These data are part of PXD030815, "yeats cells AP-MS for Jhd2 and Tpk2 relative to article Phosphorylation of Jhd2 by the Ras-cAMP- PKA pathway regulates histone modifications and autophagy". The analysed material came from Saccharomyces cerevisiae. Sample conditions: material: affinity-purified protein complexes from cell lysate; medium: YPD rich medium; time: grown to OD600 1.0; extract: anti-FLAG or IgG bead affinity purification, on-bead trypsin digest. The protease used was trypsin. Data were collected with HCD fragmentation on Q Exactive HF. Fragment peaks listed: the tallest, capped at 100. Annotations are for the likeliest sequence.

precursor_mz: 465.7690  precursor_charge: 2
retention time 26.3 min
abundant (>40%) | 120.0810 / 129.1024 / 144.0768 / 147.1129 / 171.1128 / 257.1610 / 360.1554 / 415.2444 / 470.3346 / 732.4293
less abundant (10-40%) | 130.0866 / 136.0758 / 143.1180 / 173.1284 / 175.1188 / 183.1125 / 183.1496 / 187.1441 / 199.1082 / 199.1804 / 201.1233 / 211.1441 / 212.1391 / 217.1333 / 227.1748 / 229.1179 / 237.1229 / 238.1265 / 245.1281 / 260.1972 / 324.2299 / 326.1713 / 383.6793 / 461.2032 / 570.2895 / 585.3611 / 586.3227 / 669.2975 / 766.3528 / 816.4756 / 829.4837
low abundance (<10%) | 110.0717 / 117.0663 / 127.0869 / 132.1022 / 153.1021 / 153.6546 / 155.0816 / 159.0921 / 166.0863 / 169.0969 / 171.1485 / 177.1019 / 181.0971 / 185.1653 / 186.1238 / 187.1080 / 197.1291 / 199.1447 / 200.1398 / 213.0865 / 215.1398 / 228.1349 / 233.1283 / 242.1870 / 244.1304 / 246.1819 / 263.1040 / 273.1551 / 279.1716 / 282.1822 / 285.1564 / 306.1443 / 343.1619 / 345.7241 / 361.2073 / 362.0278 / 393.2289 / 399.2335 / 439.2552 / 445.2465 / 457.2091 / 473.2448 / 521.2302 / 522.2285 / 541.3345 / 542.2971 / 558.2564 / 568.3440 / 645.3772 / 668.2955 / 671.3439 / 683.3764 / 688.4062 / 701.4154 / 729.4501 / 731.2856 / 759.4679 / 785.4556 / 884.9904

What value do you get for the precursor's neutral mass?
Taking the proton mass 1.00728 off the m/z and then multiplying by 2 gives 929.523 Da.

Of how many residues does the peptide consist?
Residues: 8.

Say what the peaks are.
147.1129 y1, 260.1972 y2, 470.3346 y4, 585.3611 y5, 732.4293 y6, 829.4837 y7, 415.2444 y7++, 199.1082 b2, 461.2032 b4, 558.2564 b5, 671.3439 b6, 129.1024 y1-H2O, 130.0866 y1-NH3, 242.1870 y2-H2O, 181.0971 b2-H2O, 171.1128 a2, 324.2299 PIL internal, 326.1713 DPI internal, 360.1554 PFD internal, 439.2552 DPIL internal, 457.2091 PFDP internal, 570.2895 PFDPI internal, 683.3764 PFDPIL internal, 120.0810 immonium F

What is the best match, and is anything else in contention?
TPFDPILK - 99%

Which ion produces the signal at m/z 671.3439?
You are looking at b6 at m/z 671.3439, which corresponds to the first 6 residues (TPFDPI), charge 1+.